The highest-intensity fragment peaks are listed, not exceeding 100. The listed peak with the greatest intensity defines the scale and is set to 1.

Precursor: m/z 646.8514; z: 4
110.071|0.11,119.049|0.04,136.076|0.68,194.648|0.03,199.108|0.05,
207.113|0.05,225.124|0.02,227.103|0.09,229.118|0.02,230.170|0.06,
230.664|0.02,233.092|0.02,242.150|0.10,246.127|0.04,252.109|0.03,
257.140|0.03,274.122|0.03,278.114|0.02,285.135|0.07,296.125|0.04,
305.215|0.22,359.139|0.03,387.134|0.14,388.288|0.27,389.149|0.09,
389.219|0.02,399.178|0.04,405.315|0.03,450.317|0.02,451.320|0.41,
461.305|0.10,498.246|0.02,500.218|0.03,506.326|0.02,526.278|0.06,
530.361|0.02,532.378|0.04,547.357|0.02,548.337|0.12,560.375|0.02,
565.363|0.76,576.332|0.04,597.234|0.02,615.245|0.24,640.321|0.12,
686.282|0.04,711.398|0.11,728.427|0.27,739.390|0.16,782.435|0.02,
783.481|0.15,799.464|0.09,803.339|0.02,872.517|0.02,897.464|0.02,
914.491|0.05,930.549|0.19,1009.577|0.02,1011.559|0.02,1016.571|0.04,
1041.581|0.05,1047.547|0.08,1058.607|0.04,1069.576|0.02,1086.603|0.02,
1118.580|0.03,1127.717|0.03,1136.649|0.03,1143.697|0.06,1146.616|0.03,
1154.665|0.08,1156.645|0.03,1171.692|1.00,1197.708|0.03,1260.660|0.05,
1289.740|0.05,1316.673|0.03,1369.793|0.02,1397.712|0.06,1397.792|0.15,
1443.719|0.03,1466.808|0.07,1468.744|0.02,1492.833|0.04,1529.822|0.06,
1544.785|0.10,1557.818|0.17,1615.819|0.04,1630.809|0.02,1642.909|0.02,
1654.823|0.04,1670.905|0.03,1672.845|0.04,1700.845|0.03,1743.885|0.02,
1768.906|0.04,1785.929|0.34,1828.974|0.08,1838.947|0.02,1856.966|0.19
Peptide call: LQFHNVK[TMTpro]PEC[Carbamidomethyl]LDAYNK[TMTpro], 99%
Modifications: a TMTpro tag on K7, carbamidomethylation on C10 and a TMTpro tag on K16
Molecular formula: C104[13C]14H184N26[15N]4O32S
Precursor mass error: +0.0 ppm
Matched intensity: 76%
Source protein: Glioblastoma amplified sequence (Nipsnap2, Q5RK08)
Location: 71-86
Measured neutral mass: 2583.376 Da
Labelled peaks: 110.071 = Imm-H | 136.076 = Imm-Y | 199.108 = PE-CO internal | 225.124 = b2-NH3 | 227.103 = PE internal | 229.118 = LD internal | 242.150 = b2 | 246.127 = C[Carbamidomethyl]L-CO internal | 252.109 = HN internal | 257.140 = FH-CO internal | 274.122 = C[Carbamidomethyl]L internal | 278.114 = YN internal | 285.135 = FH internal | 305.215 = intact tag | 387.134 = PEC[Carbamidomethyl] internal | 389.149 = C[Carbamidomethyl]LD internal | 389.219 = b3 | 399.178 = FHN internal | 451.320 = y1 | 498.246 = FHNV internal | 500.218 = PEC[Carbamidomethyl]L internal | 526.278 = b4 | 530.361 = K[TMTpro]P internal | 532.378 = VK[TMTpro] internal | 547.357 = y2-H2O | 548.337 = y2-NH3 | 565.363 = y2 | 615.245 = PEC[Carbamidomethyl]LD internal | 640.321 = b5 | 686.282 = PEC[Carbamidomethyl]LDA internal | 711.398 = y3-NH3 | 728.427 = y3 | 739.390 = b6 | 782.435 = y4-NH3 | 783.481 = HNVK[TMTpro] internal | 799.464 = y4 | 897.464 = y5-NH3 | 914.491 = y5 | 1143.697 = a7 | 1154.665 = b7-NH3 | 1171.692 = b7 | 1369.793 = a9 | 1397.792 = b9 | 1529.822 = a10 | 1557.818 = b10 | 1642.909 = a11 | 1670.905 = b11 | 1768.906 = b12-NH3 | 1785.929 = b12 | 1828.974 = y10-NH3 | 1838.947 = b13-H2O | 1856.966 = b13

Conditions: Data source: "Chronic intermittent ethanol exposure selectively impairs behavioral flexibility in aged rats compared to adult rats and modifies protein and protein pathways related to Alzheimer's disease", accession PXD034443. Sample source (organism): Rattus norvegicus. Protease: trypsin. Analysis was carried out on Q Exactive HF.